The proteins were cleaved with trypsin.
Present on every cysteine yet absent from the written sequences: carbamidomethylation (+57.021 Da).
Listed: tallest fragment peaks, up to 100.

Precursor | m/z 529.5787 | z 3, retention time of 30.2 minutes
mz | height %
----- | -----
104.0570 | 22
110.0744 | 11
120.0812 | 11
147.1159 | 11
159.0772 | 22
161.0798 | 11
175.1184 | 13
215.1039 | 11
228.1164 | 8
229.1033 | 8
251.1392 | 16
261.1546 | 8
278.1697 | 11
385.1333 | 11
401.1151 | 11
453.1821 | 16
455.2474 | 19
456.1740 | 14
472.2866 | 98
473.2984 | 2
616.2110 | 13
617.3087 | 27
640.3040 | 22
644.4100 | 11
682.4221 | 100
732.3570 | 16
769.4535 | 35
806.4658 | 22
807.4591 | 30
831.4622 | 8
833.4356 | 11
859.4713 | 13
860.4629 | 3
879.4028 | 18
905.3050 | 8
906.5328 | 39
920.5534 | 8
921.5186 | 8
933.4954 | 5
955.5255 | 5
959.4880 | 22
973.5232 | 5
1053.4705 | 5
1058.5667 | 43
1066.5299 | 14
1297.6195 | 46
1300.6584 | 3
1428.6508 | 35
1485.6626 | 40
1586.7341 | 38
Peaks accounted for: 159.08 (b2+); 175.12 (y1+); 472.29 (y4+); 640.30 (y11-H2O++); 682.42 (y6+); 769.45 (y7+); 905.31 (b8+); 1297.62 (y11+); 1428.65 (y12+); 1485.66 (y13+)
Hits:
1. TGMCACHSPLPSIR (high)
Mods: only the fixed ones
Mass error: -1.3 ppm
Intensity explained: 42%
Bonds covered: 7 of 13
Precursor neutral mass: 1585.714 Da